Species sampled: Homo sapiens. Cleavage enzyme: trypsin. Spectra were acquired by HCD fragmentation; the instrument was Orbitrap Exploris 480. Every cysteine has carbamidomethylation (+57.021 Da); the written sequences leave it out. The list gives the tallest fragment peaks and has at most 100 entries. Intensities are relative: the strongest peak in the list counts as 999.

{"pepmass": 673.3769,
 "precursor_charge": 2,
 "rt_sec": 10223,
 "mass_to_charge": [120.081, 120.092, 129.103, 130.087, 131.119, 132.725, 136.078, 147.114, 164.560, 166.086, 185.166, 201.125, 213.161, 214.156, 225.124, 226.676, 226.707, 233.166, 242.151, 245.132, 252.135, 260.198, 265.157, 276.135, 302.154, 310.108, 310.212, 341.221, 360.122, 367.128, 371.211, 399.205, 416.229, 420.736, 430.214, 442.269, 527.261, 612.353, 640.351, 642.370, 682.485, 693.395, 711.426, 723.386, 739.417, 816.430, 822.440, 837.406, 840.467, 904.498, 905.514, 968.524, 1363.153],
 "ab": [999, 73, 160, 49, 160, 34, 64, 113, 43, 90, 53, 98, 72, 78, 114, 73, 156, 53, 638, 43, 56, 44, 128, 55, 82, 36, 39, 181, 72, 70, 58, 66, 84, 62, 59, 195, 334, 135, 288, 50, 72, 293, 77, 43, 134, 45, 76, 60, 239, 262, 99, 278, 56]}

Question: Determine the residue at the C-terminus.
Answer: Phenylalanine, symbol F.

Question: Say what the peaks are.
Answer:
- 166.086: y1 +F
- 265.157: y2 +V
- 904.498: y8
- 242.151: b2 +IQ
- 341.221: b3 +V
- 442.269: b4 +T
- 693.395: b7 +PPG
- 840.467: b8 +F
- 968.524: b9 +Q
- 225.124: b2-NH3
- 214.156: a2
- 185.166: LV-CO internal
- 201.125: VT internal
- 213.161: LV internal
- 252.135: PPG internal
- 276.135: FQ internal
- 302.154: PGF internal
- 399.205: PPGF internal
- 430.214: PGFQ internal
- 527.261: PPGFQ internal
- 640.351: PPGFQL internal
- 120.081: F immonium

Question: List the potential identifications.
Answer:
* IQVTPPGFQLVF - 99%

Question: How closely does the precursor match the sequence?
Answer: With a calculated m/z of 673.3794, the error comes to -3.7 ppm.

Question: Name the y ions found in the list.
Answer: y1, y2 and y8.